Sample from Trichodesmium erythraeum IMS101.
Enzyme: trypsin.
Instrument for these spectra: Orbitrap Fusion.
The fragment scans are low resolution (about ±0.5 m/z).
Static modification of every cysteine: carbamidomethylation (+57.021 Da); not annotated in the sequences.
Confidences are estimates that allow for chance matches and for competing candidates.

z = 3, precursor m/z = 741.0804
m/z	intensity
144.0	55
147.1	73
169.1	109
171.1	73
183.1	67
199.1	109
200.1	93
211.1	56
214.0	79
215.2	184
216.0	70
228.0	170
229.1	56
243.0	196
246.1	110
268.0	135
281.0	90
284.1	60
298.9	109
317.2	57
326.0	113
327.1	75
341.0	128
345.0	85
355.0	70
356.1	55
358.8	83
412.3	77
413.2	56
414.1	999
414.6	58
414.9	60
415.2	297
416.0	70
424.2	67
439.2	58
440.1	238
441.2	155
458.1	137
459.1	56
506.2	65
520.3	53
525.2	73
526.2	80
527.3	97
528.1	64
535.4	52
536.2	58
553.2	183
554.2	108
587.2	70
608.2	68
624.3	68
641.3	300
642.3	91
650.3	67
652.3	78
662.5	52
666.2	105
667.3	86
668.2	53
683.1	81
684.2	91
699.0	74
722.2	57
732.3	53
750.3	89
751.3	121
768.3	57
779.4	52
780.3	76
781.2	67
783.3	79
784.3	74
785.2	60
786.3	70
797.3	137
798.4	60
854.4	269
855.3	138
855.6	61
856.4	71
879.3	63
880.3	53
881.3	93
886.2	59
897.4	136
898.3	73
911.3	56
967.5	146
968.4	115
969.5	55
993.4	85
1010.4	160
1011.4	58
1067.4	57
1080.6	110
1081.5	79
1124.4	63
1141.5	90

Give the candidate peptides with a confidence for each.
IESQPLDNLMLLNVNIPAVK (very high, 99%)

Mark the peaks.
- y4+, 414.1
- y6+, 641.3
- y8+, 854.4
- b4-H2O+, 440.1
- b2+, 243.0
- a2+, 215.2
- y2-H2O+, 228.0
- b9+, 1010.4
- y9+, 967.5
- y8+ M+1, 855.3
- b4+, 458.1
- b8+, 897.4
- y9+ M+1, 968.4
- y10+, 1080.6
- y2+, 246.1
- y5+, 527.3
- y6+ M+1, 642.3
- b12++, 684.2
- b10+, 1141.5
- b9-NH3+, 993.4
- b7+, 783.3
- y10+ M+1, 1081.5
- y1+, 147.1
- b8+ M+1, 898.3
- y6-NH3+, 624.3
- b6-H2O+, 650.3
- b9+ M+1, 1011.4
- y3+, 317.2
- b4+ M+1, 459.1

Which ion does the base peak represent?
The signal at m/z 414.1 is annotated y4+: the last 4 residues (PAVK), charge 1+.

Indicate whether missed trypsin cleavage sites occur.
There are none.